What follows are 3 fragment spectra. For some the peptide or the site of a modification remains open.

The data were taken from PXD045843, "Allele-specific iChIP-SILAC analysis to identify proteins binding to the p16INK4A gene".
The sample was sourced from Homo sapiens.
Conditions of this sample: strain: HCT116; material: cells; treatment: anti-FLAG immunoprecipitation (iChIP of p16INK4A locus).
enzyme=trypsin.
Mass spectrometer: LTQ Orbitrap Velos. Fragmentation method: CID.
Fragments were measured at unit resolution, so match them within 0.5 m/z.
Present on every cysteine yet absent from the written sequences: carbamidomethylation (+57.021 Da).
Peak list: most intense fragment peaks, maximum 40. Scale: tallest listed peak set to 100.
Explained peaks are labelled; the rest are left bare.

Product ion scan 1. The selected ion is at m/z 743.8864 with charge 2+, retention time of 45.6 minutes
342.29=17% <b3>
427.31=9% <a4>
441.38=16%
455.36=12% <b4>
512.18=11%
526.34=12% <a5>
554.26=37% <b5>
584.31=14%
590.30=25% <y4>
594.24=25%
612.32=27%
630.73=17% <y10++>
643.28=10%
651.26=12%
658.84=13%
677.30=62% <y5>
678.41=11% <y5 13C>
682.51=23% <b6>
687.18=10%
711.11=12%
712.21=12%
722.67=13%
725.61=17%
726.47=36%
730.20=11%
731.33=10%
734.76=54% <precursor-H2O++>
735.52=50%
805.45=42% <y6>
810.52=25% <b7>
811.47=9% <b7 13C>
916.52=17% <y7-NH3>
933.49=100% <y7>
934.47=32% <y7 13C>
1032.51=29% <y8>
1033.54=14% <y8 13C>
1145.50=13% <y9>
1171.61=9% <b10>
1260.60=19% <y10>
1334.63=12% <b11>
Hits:
- LLDLVQQSCNYK(+6): 99%
Modifications: a heavy SILAC label on K12 | Chemical formula: C58[13C]6H105N17O21S | Calculated mass: 1485.7593 Da | Bond coverage: 9 of 11 | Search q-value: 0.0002 | Source protein: NHP2-like protein 1 (SNU13, P55769) | Order taken from the database: C9-N10

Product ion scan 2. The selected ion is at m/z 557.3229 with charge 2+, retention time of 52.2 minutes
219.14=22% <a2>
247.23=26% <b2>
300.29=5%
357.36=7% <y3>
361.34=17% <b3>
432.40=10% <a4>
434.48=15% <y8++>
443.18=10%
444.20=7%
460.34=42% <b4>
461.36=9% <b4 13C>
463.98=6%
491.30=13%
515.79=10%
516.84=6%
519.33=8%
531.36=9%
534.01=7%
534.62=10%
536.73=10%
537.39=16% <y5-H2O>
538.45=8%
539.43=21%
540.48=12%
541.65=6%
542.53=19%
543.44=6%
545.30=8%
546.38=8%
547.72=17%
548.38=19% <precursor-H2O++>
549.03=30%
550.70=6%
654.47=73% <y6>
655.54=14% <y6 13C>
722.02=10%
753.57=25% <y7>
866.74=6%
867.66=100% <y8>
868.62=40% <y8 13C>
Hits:
- FVNVVPTFGK(+6): 75%
- other: 25%

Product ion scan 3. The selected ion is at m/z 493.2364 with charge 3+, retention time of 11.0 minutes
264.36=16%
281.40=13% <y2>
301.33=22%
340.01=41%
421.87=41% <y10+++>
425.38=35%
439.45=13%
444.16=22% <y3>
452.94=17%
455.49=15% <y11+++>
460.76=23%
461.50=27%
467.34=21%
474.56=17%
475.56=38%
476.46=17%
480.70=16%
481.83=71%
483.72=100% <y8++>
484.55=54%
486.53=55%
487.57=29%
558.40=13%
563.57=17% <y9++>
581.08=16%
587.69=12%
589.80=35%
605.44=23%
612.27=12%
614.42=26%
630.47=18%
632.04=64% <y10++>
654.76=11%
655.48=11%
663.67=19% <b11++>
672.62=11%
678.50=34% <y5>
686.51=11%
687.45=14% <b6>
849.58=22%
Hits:
- NTHCSSLPHYQK(+6): 99%
Modifications: a heavy SILAC label on K12 | Chemical formula: C56[13C]6H94N20O20S | Calculated mass: 1476.6875 Da | Bond coverage: 9 of 11 | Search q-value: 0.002 | Source protein: Matrin-3 (MATR3, P43243) | Order taken from the database: P8-H9